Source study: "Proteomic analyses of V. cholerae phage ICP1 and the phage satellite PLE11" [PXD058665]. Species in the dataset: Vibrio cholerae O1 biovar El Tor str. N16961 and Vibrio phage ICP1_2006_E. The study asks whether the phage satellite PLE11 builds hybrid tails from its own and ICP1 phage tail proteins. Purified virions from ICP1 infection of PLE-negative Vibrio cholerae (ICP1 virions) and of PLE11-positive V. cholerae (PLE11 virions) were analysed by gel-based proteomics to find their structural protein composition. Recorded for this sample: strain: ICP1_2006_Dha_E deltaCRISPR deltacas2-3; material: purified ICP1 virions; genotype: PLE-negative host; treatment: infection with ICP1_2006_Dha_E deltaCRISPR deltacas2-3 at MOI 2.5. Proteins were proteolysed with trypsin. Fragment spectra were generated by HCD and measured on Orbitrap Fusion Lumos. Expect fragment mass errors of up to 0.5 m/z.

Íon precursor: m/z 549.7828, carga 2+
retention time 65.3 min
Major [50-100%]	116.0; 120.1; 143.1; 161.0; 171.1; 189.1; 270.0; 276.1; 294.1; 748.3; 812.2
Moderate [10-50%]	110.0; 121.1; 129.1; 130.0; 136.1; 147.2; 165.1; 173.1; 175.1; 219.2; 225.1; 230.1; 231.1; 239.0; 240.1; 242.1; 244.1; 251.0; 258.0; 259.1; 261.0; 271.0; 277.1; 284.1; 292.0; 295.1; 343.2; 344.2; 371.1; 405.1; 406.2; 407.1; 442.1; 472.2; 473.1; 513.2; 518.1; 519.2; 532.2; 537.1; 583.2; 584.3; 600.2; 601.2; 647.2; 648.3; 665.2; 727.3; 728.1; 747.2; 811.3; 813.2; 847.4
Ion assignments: y1 +K at 147.2, y2 +M[+15.9949] at 294.1, y6 at 811.3, b2 +ST at 189.1, y1-H2O at 129.1, y2-H2O at 276.1, b2-H2O at 171.1, b3-H2O at 270.0, a2 at 161.0, immonium F at 120.1
Candidate sequences: {"STVFQELM[+15.9949]K": "99%"}
Mods: oxidation on M8; Molecular formula: C48H79N11O16S; Precursor error: +7.6 ppm; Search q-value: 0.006; Protein: Uncharacterized protein ORF124 (ORF124, F1D1E7); Neutral mass: 1097.551 Da; Residues the ladder does not order: S1-T2, F4-L7